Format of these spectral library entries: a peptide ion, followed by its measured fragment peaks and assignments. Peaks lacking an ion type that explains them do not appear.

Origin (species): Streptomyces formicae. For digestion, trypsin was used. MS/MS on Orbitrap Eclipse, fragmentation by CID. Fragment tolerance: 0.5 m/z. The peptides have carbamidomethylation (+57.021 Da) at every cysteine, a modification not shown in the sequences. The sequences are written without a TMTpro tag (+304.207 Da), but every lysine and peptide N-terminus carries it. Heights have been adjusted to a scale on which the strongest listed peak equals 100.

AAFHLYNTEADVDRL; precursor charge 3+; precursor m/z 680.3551
'288.18','9' = y2
'366.21','100' = b4(2+)
'422.77','71' = b5(2+)
'447.28','10' = b2
'502.35','31' = y4
'504.35','40' = b6(2+)
'517.24','9' = y9(2+)
'561.48','33' = b7(2+)
'594.41','64' = b3
'595.32','10' = b3+i
'602.96','29' = b8-H2O(2+)
'611.92','12' = b8(2+)
'617.31','13' = y5
'636.98','24' = b14(3+)
'645.78','11' = y11-H2O(2+)
'671.44','23' = y6-NH3
'688.36','18' = y6
'711.95','12' = b10(2+)
'731.46','20' = b4
'769.40','23' = b11(2+)
'817.45','19' = y7
'818.37','9' = y7+i
'918.47','25' = y8
'1015.47','9' = y9-NH3
'1032.53','56' = y9
'1033.53','13' = y9+i
'1178.53','12' = y10-NH3
'1195.58','54' = y10
'1196.54','16' = y10+i
'1308.66','14' = y11
Estimated confidence: confident

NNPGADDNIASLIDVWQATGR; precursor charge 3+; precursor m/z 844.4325
'333.21','23' = y3
'404.16','21' = y4
'532.33','51' = y5
'644.27','42' = b10(2+)
'678.34','21' = b11-H2O(2+)
'687.72','19' = b11(2+)
'718.37','67' = y6
'744.35','29' = b12(2+)
'758.37','15' = b5
'800.91','63' = b13(2+)
'817.38','14' = y7
'907.91','85' = b15(2+)
'932.38','63' = y8
'1000.97','35' = b16(2+)
'1045.45','59' = y9
'1046.32','18' = y9+i
'1064.98','16' = b17(2+)
'1084.54','11' = b8-H2O
'1100.48','100' = b18(2+)
'1102.51','13' = b8
'1151.04','91' = b19(2+)
'1215.54','15' = b9
'1286.58','18' = b10
Estimated confidence: confident

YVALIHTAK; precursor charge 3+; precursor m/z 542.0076
'371.71','12' = y4-H2O(2+)
'380.73','12' = y4(2+)
'451.34','8' = y1
'501.30','20' = b6(2+)
'522.36','17' = y2
'523.28','2' = y2+i
'536.09','100' = p-H2O(3+)
'551.82','10' = b7(2+)
'587.30','2' = b8(2+)
'623.37','21' = y3
'624.34','4' = y3+i
'638.45','3' = b3
'751.48','8' = b4
'752.35','2' = b4+i
'760.43','5' = y4
'761.41','1' = y4+i
'864.53','20' = b5
'865.51','7' = b5+i
Estimated confidence: confident